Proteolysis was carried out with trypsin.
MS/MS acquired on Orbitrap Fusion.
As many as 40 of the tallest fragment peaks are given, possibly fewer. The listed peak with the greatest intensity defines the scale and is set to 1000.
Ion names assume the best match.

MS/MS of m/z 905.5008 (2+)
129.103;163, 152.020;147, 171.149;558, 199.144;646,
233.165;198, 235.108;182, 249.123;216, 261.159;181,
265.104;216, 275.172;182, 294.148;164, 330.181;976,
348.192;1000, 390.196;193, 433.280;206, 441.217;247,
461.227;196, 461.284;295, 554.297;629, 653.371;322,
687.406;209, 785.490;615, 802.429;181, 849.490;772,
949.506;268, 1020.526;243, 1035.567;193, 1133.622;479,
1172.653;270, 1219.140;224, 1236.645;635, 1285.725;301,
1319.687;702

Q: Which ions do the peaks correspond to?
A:
y2+ 294.148
y3+ 441.217
y4+ 554.297
y5+ 653.371
y7+ 849.490
y8+ 1035.567
y10+ 1236.645
b3+ 348.192
y1-H2O+ 129.103
y7-CH4SO+ 785.490
y10-CH4SO+ 1172.653
y11-CH4SO+ 1285.725
b3-H2O+ 330.181
VV-CO internal 171.149
VV internal 199.144
FL-CO internal 233.165
SF internal 235.108
FL internal 261.159

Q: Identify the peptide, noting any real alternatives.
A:
#1 ISFLLSNWPVVLFM[Oxidation]K (prob. 99%)

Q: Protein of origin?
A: Thioredoxin domain-containing protein (CHLRE_04g232602v5, A0A2K3DV02), residues 142 to 156.

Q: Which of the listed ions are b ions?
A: b3.